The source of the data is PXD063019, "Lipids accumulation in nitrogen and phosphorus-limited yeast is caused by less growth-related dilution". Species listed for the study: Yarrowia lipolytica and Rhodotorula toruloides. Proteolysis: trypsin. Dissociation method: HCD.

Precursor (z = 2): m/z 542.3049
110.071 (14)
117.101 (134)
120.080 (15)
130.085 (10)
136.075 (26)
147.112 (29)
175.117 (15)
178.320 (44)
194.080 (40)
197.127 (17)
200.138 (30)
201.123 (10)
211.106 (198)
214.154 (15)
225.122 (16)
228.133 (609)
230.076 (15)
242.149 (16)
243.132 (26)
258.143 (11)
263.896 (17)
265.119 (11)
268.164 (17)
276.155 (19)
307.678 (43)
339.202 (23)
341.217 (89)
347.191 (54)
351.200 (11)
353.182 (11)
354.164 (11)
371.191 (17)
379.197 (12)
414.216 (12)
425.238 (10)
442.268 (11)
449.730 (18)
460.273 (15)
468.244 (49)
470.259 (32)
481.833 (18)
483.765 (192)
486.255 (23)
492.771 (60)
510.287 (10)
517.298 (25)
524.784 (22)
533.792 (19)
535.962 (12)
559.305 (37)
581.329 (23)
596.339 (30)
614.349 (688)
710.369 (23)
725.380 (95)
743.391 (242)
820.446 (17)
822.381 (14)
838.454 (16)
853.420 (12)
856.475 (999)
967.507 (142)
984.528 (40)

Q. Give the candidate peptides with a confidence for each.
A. VQLEPGLAEK - 99%

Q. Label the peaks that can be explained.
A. 130.085 is y(1)-NH3, 147.112 is y(1), 200.138 is a(2), 211.106 is b(2)-NH3, 214.154 is int(QL-CO), 225.122 is int(LE-H2O), 228.133 is b(2), 242.149 is int(QL), 243.132 is int(LE), 258.143 is y(2)-H2O, 268.164 is int(PGL), 276.155 is y(2), 307.678 is y(6)++, 339.202 is int(PGLA), 341.217 is b(3), 347.191 is y(3), 353.182 is int(QLE-H2O), 371.191 is int(QLE), 442.268 is y(4)-H2O, 460.273 is y(4), 468.244 is int(QLEP), 470.259 is b(4), 483.765 is y(9)-H2O++, 492.771 is y(9)++, 517.298 is y(5), 533.792 is prec-NH3++, 596.339 is y(6)-H2O, 614.349 is y(6), 725.380 is y(7)-H2O, 743.391 is y(7), 856.475 is y(8), 967.507 is y(9)-NH3, 984.528 is y(9)